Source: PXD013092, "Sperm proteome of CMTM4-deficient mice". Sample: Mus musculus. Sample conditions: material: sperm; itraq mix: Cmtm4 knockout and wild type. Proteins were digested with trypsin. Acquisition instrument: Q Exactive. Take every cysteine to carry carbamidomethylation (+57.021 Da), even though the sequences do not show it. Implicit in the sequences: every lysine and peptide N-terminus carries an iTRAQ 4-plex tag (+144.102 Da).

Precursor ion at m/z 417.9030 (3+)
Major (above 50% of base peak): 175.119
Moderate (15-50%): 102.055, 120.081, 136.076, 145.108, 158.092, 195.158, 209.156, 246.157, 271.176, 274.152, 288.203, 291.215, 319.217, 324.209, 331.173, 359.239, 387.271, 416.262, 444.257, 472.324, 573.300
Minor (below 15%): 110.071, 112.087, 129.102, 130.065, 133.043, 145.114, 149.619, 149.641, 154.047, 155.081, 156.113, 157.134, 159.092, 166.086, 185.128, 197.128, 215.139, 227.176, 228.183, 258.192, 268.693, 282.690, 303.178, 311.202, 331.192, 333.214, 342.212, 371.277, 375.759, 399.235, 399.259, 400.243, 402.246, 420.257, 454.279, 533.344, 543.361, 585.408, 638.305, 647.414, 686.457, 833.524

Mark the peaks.
y1+ 175.119, y2+ 288.203, y3+ 387.271, y5+ 543.361, b1+ 331.192, b4+ 638.305, y1-NH3+ 158.092, y2-NH3+ 271.176, Imm-R-NH3 112.087, Imm-Y 136.076, Imm-W 159.092, tag ion 145.108

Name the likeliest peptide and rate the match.
1. WSYGAGVVLR [0.99]

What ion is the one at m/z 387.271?
The peak at m/z 387.271 is assigned to y3+, which represents the last 3 residues (VLR), charge 1+.

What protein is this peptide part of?
Sorting and assembly machinery component 50 homolog (Samm50, Q8BGH2), residues 424 to 433.